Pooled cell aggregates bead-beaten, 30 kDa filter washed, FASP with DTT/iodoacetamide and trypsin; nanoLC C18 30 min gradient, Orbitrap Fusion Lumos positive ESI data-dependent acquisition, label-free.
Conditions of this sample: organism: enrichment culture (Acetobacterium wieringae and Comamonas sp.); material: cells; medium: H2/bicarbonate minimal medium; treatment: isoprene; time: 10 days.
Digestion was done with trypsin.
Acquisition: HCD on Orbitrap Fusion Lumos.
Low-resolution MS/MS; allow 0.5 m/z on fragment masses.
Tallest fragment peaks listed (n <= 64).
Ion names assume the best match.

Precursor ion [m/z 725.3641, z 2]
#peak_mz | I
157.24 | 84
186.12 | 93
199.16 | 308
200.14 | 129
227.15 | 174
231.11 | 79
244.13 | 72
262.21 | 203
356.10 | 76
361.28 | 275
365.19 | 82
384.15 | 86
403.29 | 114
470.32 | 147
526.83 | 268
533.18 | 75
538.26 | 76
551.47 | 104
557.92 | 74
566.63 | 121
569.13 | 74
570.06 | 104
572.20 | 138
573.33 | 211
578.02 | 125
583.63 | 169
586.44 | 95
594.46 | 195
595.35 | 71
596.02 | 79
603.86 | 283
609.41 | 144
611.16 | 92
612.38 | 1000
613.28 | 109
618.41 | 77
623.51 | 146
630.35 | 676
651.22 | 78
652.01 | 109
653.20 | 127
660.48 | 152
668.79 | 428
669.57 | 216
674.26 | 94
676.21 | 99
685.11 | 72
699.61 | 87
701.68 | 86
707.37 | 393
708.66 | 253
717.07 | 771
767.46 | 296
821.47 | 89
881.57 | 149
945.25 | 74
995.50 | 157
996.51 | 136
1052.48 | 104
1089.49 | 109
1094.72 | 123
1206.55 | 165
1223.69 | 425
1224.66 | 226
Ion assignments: y1-H2O+ (157.24), a2+ (199.16), b2+ (227.15), y2-H2O+ (244.13), y2+ (262.21), y3+ (361.28), y7++ (384.15), y10++ (526.83), y5+ (573.33), y12++ or y6-H2O+ (612.38), y6+ (630.35), y13++ (668.79), y7+ (767.46), y8+ (881.57), y9+ (995.50), y10+ (1052.48), b11+ (1089.49), y12-NH3+ (1206.55), y12+ (1223.69), y12+ isotope (1224.66)
Assignment: IIGNGNNHGPDVSR
Estimated confidence: almost certain
Elemental formula: C59H96N22O21; Theoretical neutral mass: 1448.7120 Da; Mass error: +1.1 ppm; Explained intensity: 47%; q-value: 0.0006; Observed mass: 1448.714 Da